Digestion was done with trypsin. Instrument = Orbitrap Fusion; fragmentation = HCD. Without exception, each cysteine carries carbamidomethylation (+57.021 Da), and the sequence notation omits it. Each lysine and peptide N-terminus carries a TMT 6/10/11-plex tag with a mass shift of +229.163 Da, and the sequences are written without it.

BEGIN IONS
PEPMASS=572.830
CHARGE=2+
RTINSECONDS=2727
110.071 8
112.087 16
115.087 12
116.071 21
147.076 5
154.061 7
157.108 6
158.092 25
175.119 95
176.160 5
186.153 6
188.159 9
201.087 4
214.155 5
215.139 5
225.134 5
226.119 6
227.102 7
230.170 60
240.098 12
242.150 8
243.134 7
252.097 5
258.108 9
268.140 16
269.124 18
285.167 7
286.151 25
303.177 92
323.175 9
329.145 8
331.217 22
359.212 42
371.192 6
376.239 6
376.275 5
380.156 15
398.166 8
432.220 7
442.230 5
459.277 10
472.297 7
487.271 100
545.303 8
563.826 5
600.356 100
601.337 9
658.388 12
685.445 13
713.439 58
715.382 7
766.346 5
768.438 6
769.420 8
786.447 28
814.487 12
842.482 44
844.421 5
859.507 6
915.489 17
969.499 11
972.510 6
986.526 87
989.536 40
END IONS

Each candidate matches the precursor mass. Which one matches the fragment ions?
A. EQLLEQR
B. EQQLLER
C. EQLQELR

EQLLEQR, option A. Matched ions (b and y): 11 for A, 5 for B and 7 for C.

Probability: 99%
Assigned peaks:
112.087 imm R-NH3
157.108 y1-H2O+
158.092 y1-NH3+
175.119 y1+
214.155 int. QL-CO
215.139 int. LE-CO
230.170 intact tag
240.098 int. EQ-H2O
242.150 int. QL
243.134 int. LE
258.108 int. EQ
285.167 y2-H2O+
286.151 y2-NH3+
303.177 y2+
331.217 a1+
359.212 b1+
371.192 int. LEQ
432.220 y3+
459.277 a2+
487.271 b2+
545.303 y4+
563.826 parent-H2O++
600.356 b3+
658.388 y5+
685.445 a4+
713.439 b4+
768.438 y6-H2O+
769.420 y6-NH3+
786.447 y6+
814.487 a5+
842.482 b5+